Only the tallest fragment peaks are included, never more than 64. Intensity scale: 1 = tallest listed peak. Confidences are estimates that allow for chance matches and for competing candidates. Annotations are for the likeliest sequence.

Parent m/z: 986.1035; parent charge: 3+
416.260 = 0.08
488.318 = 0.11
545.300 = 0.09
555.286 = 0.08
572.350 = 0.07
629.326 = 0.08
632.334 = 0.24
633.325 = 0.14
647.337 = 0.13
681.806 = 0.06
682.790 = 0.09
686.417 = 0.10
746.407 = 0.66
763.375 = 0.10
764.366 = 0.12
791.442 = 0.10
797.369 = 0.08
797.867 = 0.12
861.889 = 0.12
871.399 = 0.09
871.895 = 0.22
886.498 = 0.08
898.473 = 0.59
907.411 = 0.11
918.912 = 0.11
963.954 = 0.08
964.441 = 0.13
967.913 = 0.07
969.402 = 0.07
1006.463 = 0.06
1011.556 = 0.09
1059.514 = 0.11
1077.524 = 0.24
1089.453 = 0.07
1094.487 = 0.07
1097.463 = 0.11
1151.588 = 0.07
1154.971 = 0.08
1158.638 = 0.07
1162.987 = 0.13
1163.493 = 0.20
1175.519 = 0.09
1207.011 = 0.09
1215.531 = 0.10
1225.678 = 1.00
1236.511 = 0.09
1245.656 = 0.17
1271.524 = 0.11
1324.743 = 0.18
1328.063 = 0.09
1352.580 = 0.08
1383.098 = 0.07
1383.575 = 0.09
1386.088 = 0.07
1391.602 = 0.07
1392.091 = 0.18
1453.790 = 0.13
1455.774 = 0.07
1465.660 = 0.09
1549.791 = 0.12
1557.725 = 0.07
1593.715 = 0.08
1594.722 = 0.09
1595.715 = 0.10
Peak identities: [(416.260, "y(3)"), (545.300, "y(4)"), (632.334, "y(5)"), (763.375, "y(6)"), (1006.463, "y(8)"), (681.806, "y(11)++"), (871.399, "y(14)++"), (1215.531, "b(10)"), (1352.580, "b(11)"), (1465.660, "b(12)"), (1594.722, "b(13)"), (797.867, "b(13)++"), (861.889, "b(14)++"), (918.912, "b(15)++"), (1097.463, "b(18)++"), (1162.987, "b(19)++"), (1391.602, "b(23)++"), (1383.098, "b(23)-NH3++"), (1163.493, "b(19)++ 13C"), (1595.715, "b(13) 13C")]
Ranked matches:
1. SVEEYYEMLAHLQ[+0.9840]QNNDQMSELQR, probability 50%
2. SVEEYYEMLAHLQQ[+0.9840]NNDQMSELQR, probability 45%
Same sequence; the site is what is uncertain.

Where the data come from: Proteins were proteolysed with trypsin. Acquisition: CID on LTQ Orbitrap Velos.